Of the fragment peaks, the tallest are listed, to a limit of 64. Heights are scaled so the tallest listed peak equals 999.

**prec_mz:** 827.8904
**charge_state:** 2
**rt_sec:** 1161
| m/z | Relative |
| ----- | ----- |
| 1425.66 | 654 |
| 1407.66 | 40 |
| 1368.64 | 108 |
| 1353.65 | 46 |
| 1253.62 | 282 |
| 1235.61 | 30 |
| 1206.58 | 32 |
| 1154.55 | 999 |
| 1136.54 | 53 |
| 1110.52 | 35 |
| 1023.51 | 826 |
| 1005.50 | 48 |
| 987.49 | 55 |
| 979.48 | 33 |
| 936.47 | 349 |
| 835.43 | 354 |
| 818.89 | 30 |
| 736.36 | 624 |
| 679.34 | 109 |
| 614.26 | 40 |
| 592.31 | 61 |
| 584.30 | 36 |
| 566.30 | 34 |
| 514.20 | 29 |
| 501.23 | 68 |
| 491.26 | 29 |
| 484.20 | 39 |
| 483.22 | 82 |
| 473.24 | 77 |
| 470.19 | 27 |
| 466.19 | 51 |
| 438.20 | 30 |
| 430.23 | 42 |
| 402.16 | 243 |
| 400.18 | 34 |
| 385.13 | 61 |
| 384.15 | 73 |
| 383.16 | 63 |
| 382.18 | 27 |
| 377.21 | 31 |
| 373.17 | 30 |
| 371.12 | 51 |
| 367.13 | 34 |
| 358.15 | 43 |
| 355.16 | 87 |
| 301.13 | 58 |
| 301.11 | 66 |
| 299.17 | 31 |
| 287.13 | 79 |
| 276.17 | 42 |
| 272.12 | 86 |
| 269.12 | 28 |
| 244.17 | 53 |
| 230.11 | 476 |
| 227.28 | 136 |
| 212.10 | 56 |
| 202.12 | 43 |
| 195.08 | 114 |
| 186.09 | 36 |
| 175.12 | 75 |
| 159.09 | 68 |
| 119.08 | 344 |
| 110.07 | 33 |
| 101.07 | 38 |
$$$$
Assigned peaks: 101.07 -> imm. Q; 175.12 -> y(1); 186.09 -> internal QG; 202.12 -> a(2); 212.10 -> b(2)-18; 230.11 -> b(2); 269.12 -> b(3)-18; 272.12 -> internal GDV; 276.17 -> y(2); 287.13 -> b(3); 377.21 -> y(3); 384.15 -> b(4)-18; 385.13 -> b(4)-17; 400.18 -> internal QGDV; 402.16 -> b(4); 473.24 -> a(5); 483.22 -> b(5)-18; 484.20 -> b(5)-17; 491.26 -> y(4); 501.23 -> b(5); 592.31 -> y(5); 614.26 -> b(6)-18; 679.34 -> y(6); 736.36 -> y(7); 818.89 -> precursor-18(2+); 835.43 -> y(8); 936.47 -> y(9); 1005.50 -> y(10)-18; 1023.51 -> y(10); 1136.54 -> y(11)-18; 1154.55 -> y(11); 1235.61 -> y(12)-18; 1253.62 -> y(12); 1368.64 -> y(13); 1407.66 -> y(14)-18; 1425.66 -> y(14)
Rank 1: TQGDVMSTVGSTNTTR
How sure: confident
Next best: n/a
Modified residues: none | Theoretical neutral mass: 1653.7628 Da | Precursor error: +2.1 ppm | Matched intensity: 79% | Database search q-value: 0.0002 | Order not shown by the fragments: T1-Q2

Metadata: Proteins were digested with trypsin. How were the ions fragmented? By HCD.